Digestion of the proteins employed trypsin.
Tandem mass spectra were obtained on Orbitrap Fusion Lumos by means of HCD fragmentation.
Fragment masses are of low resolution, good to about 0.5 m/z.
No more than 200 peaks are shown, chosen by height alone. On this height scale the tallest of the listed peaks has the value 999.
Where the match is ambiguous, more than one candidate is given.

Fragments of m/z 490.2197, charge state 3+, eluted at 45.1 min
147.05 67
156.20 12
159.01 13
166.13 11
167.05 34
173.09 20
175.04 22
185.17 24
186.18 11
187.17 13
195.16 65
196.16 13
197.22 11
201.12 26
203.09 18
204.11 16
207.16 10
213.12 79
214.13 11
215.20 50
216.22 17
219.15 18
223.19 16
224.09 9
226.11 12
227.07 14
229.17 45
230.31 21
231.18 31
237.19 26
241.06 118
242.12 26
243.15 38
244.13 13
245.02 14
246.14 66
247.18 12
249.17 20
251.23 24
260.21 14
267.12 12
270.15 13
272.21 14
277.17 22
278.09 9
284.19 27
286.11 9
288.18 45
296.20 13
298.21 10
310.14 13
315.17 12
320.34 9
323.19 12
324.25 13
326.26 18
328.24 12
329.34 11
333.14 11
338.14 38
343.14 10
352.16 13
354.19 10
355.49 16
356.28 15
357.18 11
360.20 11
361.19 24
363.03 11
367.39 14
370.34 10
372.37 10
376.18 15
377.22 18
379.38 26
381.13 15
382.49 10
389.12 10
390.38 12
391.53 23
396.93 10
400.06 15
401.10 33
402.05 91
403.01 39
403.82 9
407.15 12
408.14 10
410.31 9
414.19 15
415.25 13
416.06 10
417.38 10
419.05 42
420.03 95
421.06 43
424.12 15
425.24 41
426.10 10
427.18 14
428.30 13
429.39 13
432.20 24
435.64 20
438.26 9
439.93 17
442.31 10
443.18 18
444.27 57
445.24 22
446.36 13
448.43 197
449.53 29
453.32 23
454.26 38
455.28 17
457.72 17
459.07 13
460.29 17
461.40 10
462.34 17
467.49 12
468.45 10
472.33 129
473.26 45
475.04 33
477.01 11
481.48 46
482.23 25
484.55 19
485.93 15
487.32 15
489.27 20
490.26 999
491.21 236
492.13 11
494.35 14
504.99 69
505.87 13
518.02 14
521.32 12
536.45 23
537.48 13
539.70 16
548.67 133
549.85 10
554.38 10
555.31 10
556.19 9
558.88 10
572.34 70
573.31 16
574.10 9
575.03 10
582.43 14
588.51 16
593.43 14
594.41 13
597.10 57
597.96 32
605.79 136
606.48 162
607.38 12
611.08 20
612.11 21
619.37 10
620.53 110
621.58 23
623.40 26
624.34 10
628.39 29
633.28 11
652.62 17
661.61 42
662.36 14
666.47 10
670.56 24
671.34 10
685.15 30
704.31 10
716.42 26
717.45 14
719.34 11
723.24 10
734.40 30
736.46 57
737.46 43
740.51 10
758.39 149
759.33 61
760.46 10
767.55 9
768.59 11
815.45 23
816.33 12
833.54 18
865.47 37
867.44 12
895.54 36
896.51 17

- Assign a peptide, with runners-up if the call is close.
  EEDSLHWQRPGD 99%

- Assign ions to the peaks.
  288.18: y(3) | 443.18: b(4)-H2O | 444.27: y(4) | 445.24: y(4) iso1 | 448.43: y(7)²⁺ | 484.55: precursor-H2O³⁺ | 504.99: y(8)²⁺ | 548.67: y(9)²⁺ | 572.34: y(5) | 573.31: y(5) iso1 | 605.79: y(10)²⁺ | 670.56: y(11)²⁺ | 758.39: y(6) | 759.33: y(6) iso1 | 895.54: y(7) | 896.51: y(7) iso1